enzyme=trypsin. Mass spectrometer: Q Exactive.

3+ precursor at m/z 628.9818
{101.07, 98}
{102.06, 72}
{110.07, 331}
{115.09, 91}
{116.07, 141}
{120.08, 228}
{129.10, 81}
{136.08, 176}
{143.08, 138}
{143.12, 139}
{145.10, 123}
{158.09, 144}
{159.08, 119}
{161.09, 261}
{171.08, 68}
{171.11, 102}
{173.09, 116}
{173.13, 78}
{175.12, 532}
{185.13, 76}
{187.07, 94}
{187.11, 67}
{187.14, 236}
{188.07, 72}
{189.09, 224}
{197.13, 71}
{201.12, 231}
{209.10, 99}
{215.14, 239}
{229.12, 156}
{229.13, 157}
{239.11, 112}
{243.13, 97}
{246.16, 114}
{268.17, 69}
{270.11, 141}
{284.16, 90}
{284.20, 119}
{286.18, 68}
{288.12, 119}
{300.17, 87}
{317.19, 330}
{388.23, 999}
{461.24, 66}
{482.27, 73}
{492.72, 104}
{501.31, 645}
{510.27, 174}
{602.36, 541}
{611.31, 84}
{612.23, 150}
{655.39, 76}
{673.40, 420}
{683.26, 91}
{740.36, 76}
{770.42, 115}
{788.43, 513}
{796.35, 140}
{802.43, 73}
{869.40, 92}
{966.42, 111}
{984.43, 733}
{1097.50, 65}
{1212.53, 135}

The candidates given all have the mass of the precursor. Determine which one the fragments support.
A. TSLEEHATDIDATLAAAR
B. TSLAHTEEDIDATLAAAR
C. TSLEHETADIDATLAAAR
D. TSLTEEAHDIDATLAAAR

TSLAHTEEDIDATLAAAR (B).

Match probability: 0.99
Ions assigned:
m/z 175.12: y(1)+
m/z 246.16: y(2)+
m/z 317.19: y(3)+
m/z 388.23: y(4)+
m/z 501.31: y(5)+
m/z 602.36: y(6)+
m/z 673.40: y(7)+
m/z 788.43: y(8)+
m/z 189.09: b(2)+
m/z 510.27: b(5)+
m/z 611.31: b(6)+
m/z 740.36: b(7)+
m/z 869.40: b(8)+
m/z 984.43: b(9)+
m/z 492.72: b(9)++
m/z 1097.50: b(10)+
m/z 1212.53: b(11)+
m/z 158.09: y(1)-NH3+
m/z 229.13: y(2)-NH3+
m/z 300.17: y(3)-NH3+
m/z 655.39: y(7)-H2O+
m/z 770.42: y(8)-H2O+
m/z 171.08: b(2)-H2O+
m/z 284.16: b(3)-H2O+
m/z 966.42: b(9)-H2O+
m/z 161.09: a(2)+
m/z 482.27: a(5)+
m/z 115.09: internal AA-CO
m/z 143.08: internal AA
m/z 145.10: internal AT-CO
m/z 159.08: internal DA-CO
m/z 173.09: internal AT
m/z 173.13: internal SL-CO
m/z 185.13: internal LA
m/z 187.07: internal DA
m/z 187.14: internal TL-CO
m/z 197.13: internal TL-H2O
m/z 201.12: internal SL
m/z 209.10: internal AH
m/z 215.14: internal TL
m/z 229.12: internal DI
m/z 239.11: internal HT
m/z 268.17: internal ATL-H2O
m/z 270.11: internal DAT-H2O
m/z 286.18: internal ATL
m/z 288.12: internal DAT
m/z 102.06: immonium E
m/z 110.07: immonium H